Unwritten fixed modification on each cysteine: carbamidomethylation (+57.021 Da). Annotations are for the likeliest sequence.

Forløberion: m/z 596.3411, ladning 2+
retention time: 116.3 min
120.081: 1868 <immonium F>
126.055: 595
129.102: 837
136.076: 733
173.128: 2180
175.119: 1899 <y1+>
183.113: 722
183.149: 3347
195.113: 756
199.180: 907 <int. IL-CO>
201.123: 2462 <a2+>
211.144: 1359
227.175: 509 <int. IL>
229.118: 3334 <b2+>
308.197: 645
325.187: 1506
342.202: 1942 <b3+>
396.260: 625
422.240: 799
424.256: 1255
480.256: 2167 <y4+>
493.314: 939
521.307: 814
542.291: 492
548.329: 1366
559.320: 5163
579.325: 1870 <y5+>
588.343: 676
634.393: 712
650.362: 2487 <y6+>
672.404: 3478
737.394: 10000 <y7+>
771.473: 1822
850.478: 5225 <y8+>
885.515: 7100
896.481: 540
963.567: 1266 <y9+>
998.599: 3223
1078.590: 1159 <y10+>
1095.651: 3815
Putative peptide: LDILSAVGTFR (very strong)
Molecular formula: C54H90N14O16
Matched intensity: 45%
Bonds covered: 8 of 10
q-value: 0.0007
From protein: Retinal guanylyl cyclase 1 (GUCY2D, P55203)
Location: 959-969
Measured neutral mass: 1190.668 Da
Specificity: one end was not made by the enzyme
Residues whose order the peaks leave open: G8-F10

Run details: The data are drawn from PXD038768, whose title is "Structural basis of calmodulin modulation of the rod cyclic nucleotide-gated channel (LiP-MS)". The sample under study is from Bos taurus. Rod outer segments in LiP buffer, calmodulin titration, 5 min proteinase K or water, boiled, deoxycholate, TCEP/iodoacetamide, trypsin/Lys-C, C18 cleanup; Easy-nLC 1200 C18 120 min gradient, Orbitrap Exploris 480, 41-window DIA; pooled DDA for library. Conditions of this sample: material: rod outer segment membranes. The digesting enzyme was trypsin. MS2 spectra: HCD, acquired on Orbitrap Exploris 480.